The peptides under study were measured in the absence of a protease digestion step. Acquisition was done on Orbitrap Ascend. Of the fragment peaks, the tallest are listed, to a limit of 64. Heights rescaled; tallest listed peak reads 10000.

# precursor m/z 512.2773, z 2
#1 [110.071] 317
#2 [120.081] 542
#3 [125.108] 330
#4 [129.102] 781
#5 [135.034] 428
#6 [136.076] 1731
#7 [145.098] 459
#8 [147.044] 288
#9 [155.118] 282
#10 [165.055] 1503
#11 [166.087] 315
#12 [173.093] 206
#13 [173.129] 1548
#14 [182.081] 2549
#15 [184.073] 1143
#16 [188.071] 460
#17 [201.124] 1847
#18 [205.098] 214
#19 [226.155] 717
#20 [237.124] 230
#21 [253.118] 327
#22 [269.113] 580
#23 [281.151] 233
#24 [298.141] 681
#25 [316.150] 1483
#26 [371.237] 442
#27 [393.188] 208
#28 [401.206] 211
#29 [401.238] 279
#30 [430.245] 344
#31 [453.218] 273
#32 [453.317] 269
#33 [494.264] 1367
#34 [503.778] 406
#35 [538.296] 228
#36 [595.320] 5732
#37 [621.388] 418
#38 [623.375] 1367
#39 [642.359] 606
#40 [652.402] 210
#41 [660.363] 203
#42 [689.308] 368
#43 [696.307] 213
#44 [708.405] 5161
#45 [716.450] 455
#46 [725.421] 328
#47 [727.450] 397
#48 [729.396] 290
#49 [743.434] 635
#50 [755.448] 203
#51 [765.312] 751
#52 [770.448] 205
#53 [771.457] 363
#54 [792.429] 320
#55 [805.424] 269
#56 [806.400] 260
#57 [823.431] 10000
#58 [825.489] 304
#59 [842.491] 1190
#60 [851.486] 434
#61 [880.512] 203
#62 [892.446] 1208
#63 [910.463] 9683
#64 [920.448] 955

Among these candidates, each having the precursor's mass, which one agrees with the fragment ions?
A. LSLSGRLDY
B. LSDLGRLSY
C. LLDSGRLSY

B, LSDLGRLSY. Matches (b and y ions) = 6 for A, 11 for B and 7 for C.

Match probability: 99%
Fragment annotation:
| m/z | ion |
|---|---|
| 823.431 | y7 |
| 910.463 | y8 |
| 595.320 | y5 |
| 708.405 | y6 |
| 182.081 | y1 |
| 201.124 | b2 |
| 136.076 | immonium Y |
| 173.129 | a2 |
| 316.150 | b3 |
| 892.446 | y8-H2O |
| 298.141 | b3-H2O |
| 642.359 | b6 |
| 269.113 | y2 |
| 727.450 | a7 |
| 805.424 | y7-H2O |
| 806.400 | y7-NH3 |
| 538.296 | y4 |
| 755.448 | b7 |
Likely interfering peptide: ATDIKITVY (2+), giving b2 173.093, y2 281.151, b4 401.206, y5 623.375, b7 743.434, y7 851.486